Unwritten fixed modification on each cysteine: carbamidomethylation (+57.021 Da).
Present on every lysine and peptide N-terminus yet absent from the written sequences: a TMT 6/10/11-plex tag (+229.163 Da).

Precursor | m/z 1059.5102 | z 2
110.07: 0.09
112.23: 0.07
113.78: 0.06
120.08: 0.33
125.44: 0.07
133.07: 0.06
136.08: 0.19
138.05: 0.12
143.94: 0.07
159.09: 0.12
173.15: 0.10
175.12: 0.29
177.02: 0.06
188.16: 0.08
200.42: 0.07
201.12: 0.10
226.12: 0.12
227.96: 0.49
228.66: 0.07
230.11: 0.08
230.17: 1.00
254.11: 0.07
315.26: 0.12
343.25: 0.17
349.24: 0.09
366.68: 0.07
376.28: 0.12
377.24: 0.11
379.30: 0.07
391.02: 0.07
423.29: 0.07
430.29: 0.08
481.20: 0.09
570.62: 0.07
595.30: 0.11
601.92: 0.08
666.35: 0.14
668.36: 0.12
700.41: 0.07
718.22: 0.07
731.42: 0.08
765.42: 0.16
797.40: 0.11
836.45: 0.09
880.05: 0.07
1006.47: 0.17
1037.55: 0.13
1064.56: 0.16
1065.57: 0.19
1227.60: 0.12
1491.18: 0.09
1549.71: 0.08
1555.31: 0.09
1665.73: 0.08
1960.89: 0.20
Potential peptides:
* FYQESLDNPAEFWSR, probability 90%
Mods: only the fixed ones
Molecular formula: C95[13C]4H137N22[15N]O29
Precursor mass error: +0.1 ppm
Explained intensity: 36%
Cleavages seen: 6 of 14
From protein: Acetyl-coenzyme A synthetase (AcCoAS, Q9VP61)
Location: 29-43
Observed mass: 2117.006 Da
Assigned peaks: {"y1": 175.12, "y4": 595.30, "y8": 1006.47, "b1": 377.24, "b3": 668.36, "b4": 797.40, "a1": 349.24, "F immonium": 120.08, "Y immonium": 136.08, "W immonium": 159.09, "tag ion": 230.17}

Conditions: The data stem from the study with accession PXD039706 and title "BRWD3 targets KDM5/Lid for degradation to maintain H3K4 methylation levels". Source organism: Drosophila melanogaster. The study asks how the Cul4-DDB1 substrate receptor BRWD3 controls H3K4 methylation in Drosophila. Anti-HA immunoprecipitates from embryos expressing BRWD3-HA and from Oregon-R control embryos (three biological replicates each) were TMT-labelled, pooled and analysed together to find BRWD3 interactors. Sample details: material: embryos; time: 18-24 h after egg laying; extract: anti-HA immunoprecipitation; mixed conditions: BRWD3-HA IP and Oregon-R control IP, 3 replicates each. The digestion used trypsin. Peptides were fragmented with HCD and the spectra were recorded on Orbitrap Fusion.